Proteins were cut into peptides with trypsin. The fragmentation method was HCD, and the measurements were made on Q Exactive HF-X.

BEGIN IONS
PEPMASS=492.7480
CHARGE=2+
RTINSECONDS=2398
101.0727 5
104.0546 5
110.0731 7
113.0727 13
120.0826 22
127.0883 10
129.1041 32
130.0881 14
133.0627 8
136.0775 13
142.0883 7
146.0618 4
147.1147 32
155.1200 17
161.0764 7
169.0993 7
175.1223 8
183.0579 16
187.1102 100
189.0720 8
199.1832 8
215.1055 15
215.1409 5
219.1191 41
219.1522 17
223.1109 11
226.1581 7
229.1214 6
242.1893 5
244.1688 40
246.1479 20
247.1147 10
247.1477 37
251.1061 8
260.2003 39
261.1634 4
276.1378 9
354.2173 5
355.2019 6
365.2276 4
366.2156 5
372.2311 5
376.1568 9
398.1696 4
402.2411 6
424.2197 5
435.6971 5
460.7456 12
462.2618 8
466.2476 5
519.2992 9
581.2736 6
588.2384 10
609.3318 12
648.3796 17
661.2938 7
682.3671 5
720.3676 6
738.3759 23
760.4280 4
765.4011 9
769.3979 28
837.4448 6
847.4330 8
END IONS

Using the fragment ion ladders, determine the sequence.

The precursor ion (m/z 492.7480, charge 2+) has a neutral mass of 983.481 Da.

The y ladder begins at 19.018 (water plus a proton) and is read from the C-terminus:
y1 147.1147: +128.0969 = K
y2 260.2003: +113.0856 = L/I
y4 462.2618: +202.0615 = a gap that fits A + M, or C + V, or D + S (order open)
y5 609.3318: +147.0700 = F
y6 738.3759: +129.0441 = E
y7 837.4448: +99.0689 = V
Last y ion to MH+: 147.04 = M(+15.99)

b series, read from the N-terminus, starting from a proton (1.007):
b2 247.1147: +246.1074 = a gap that fits M(+15.99) + V (order open)
b3 376.1568: +129.0421 = E

The steps fix M[+15.9949]VEF<202.0615>LK, where a mass stands for residues that they leave open. L = Leu or Ile.

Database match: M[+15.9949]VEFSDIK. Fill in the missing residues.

The gap of 202.0615 is SD, calculated 202.059.
The whole peptide comes to 983.463 Da, against 983.481 measured.

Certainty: very high, 99%
Identified fragments: {"imm(M)": 104.0546, "imm(F)": 120.0826, "y(1)-H2O": 129.1041, "y(1)-NH3": 130.0881, "y(1)": 147.1147, "a(2)": 219.1191, "y(2)-H2O": 242.1893, "b(2)": 247.1147, "y(2)": 260.2003, "b(3)": 376.1568, "p-CH4SO++": 460.7456, "y(4)": 462.2618, "y(5)": 609.3318, "b(6)-CH4SO": 661.2938, "y(6)-H2O": 720.3676, "y(6)": 738.3759, "y(7)": 837.4448}
Likely also present: DVSYFQPK (2+, m/z 492.25): b(2) 215.1055, y(2) 244.1688, y(3) 372.2311, y(4) 519.2992, y(5) 682.3671, y(6) 769.3979